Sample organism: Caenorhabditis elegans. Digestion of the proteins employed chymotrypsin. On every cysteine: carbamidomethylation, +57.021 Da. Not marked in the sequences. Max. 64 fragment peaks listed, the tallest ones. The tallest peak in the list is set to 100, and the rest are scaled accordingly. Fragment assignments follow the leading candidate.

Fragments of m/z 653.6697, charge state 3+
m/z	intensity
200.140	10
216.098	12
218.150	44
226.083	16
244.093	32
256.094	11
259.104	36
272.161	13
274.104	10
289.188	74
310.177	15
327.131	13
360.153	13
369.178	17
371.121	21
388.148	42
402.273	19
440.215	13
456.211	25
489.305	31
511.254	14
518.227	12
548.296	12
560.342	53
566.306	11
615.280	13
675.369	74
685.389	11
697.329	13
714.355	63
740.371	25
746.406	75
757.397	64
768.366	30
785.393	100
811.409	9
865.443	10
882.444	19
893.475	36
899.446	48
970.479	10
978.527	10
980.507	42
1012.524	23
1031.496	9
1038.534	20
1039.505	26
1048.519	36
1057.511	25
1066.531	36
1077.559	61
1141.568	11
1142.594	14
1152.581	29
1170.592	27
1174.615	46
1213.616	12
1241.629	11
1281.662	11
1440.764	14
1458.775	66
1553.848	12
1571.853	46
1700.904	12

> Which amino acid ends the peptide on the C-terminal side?
Lysine (K)

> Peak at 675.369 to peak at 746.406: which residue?
They sit 71.037 apart, and that matches alanine (A) (residue mass 71.037).

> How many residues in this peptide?
It contains 20 residues.

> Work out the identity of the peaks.
b8: 785.393
y8: 746.406
y3: 289.188
y7: 675.369
y15: 1458.775
a8: 757.397
b7: 714.355
y11: 1077.559
y6: 560.342
y16: 1571.853
y12: 1174.615
y2: 218.150
b4: 388.148
y10: 980.507
b11: 1066.531
b3: 259.104
b11-H2O: 1048.519
y9: 893.475
internal-NE: 244.093
y5: 489.305
b8-NH3: 768.366
b4-NH3: 371.121
a11: 1038.534
y4: 402.273
b9: 882.444
internal-NE-H2O: 226.083
y15-H2O: 1440.764
a4: 360.153
b7-NH3: 697.329
y3-NH3: 272.161
internal-PPSFAD: 615.280
internal-NE-CO: 216.098
y17: 1700.904
y16-H2O: 1553.848
internal-PSFAD: 518.227
internal-DAS-H2O: 256.094
y2-H2O: 200.140
internal-DAS: 274.104

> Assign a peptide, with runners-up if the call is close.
{"SGNEIGRAPPSFADASIAAK": 0.99}

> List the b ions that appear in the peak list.
b3, b4, b7, b8, b9 and b11.

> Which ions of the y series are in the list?
y2, y3, y4, y5, y6, y7, y8, y9, y10, y11, y12, y15, y16 and y17.

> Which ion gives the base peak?
You are looking at b8 at m/z 785.393, which corresponds to the first 8 residues (SGNEIGRA), charge 1+.